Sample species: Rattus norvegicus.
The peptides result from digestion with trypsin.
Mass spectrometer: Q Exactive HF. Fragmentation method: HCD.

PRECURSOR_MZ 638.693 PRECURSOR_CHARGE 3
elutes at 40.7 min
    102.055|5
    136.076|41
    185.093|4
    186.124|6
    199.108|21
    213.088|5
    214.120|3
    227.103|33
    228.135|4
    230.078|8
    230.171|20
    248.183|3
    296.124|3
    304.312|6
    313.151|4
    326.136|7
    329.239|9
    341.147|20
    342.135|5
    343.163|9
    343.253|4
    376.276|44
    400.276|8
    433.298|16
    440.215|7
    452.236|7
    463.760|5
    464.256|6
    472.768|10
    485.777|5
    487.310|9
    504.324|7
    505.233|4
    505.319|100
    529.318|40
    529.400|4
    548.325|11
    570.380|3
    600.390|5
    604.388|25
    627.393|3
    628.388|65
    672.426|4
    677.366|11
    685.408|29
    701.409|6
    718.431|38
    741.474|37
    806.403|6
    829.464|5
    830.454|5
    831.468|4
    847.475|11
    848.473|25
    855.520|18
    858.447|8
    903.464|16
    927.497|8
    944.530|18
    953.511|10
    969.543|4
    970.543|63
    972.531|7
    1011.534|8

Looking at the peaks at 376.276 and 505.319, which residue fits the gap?
Delta = 129.043; match: glutamate (E) (residue mass 129.043).

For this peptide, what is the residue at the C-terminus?
Lysine (K).

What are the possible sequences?
  [+229.1629]-VAEVLNDPENVEK[+229.1629] - firm, 99%

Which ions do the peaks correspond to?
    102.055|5 immonium E
    136.076|41 n/a
    185.093|4 DP-CO internal
    186.124|6 NV-CO internal
    199.108|21 PE-CO internal
    213.088|5 DP internal
    214.120|3 NV internal
    227.103|33 PE internal
    228.135|4 LN internal
    230.078|8 ND internal
    230.171|20 whole tag
    248.183|3 n/a
    296.124|3 n/a
    304.312|6 n/a
    313.151|4 n/a
    326.136|7 n/a
    329.239|9 b1
    341.147|20 PEN internal
    342.135|5 n/a
    343.163|9 LND internal
    343.253|4 n/a
    376.276|44 y1
    400.276|8 b2
    433.298|16 n/a
    440.215|7 LNDP internal
    452.236|7 n/a
    463.760|5 y6-H2O(2+)
    464.256|6 y6-NH3(2+)
    472.768|10 y6(2+)
    485.777|5 n/a
    487.310|9 y2-H2O
    504.324|7 n/a
    505.233|4 n/a
    505.319|100 y2
    529.318|40 b3
    529.400|4 n/a
    548.325|11 n/a
    570.380|3 n/a
    600.390|5 a4
    604.388|25 y3
    627.393|3 n/a
    628.388|65 b4
    672.426|4 n/a
    677.366|11 n/a
    685.408|29 n/a
    701.409|6 y4-NH3
    718.431|38 y4
    741.474|37 b5
    806.403|6 n/a
    829.464|5 y5-H2O
    830.454|5 y5-NH3
    831.468|4 n/a
    847.475|11 y5
    848.473|25 n/a
    855.520|18 b6
    858.447|8 n/a
    903.464|16 n/a
    927.497|8 y6-NH3
    944.530|18 y6
    953.511|10 b7-NH3
    969.543|4 n/a
    970.543|63 b7
    972.531|7 n/a
    1011.534|8 n/a

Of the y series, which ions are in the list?
y1, y2, y3, y4, y5 and y6.